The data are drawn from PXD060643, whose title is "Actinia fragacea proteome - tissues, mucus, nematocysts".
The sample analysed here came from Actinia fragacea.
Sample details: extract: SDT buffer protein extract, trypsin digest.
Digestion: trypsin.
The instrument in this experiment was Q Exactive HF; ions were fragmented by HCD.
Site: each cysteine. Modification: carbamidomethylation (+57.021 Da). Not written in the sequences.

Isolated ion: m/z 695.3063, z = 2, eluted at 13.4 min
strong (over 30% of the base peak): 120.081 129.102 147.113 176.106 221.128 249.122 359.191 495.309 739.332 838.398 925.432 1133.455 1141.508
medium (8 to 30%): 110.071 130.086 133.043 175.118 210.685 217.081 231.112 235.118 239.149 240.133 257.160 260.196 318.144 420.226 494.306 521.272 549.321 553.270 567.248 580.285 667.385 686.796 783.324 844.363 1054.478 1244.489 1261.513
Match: KQSSDCYTCLK (confidence 99%)
Chemical formula: C56H92N16O21S2
Mass error: -6.0 ppm
Bond coverage: 7 of 10
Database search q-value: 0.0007
Neutral mass: 1388.598 Da
Residues whose order the peaks leave open: S3-D5, C6-Y7
Identified fragments: [(129.102, "y(1)-H2O"), (1133.455, "y(9)"), (147.113, "y(1)"), (1261.513, "y(10)"), (420.226, "y(3)"), (1244.489, "y(10)-NH3"), (844.363, "y(6)"), (240.133, "b(2)-NH3"), (239.149, "b(2)-H2O"), (521.272, "y(4)"), (686.796, "parent-NH3++"), (257.160, "b(2)"), (133.043, "imm C(cam)"), (130.086, "y(1)-NH3"), (260.196, "y(2)")]